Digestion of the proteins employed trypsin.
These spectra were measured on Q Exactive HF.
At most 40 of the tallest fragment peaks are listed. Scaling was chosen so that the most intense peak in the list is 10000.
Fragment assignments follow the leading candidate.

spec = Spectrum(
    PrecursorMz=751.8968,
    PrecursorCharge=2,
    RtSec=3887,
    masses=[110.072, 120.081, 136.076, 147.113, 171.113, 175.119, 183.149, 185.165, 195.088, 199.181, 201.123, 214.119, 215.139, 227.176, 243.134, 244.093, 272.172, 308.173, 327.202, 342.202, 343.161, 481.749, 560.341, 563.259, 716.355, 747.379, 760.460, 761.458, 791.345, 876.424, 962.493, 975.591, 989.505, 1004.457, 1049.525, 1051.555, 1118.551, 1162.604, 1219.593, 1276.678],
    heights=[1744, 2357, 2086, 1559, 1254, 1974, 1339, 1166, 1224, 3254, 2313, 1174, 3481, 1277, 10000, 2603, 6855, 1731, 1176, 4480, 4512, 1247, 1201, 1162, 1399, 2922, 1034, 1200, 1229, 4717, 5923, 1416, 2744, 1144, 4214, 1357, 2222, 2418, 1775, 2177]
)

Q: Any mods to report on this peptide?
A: No, none.

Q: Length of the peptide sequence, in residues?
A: Residues: 13.

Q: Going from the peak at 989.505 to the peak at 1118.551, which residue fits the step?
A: Spacing 129.046 -> glutamate (E), residue mass 129.043.

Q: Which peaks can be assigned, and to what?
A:
- y1, 175.119
- y4, 563.259
- y6, 747.379
- y7, 876.424
- y8, 989.505
- y9, 1118.551
- y10, 1219.593
- b2, 171.113
- b10-NH3, 1051.555

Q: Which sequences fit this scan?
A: LGLTEIEAIQEMR (0.99)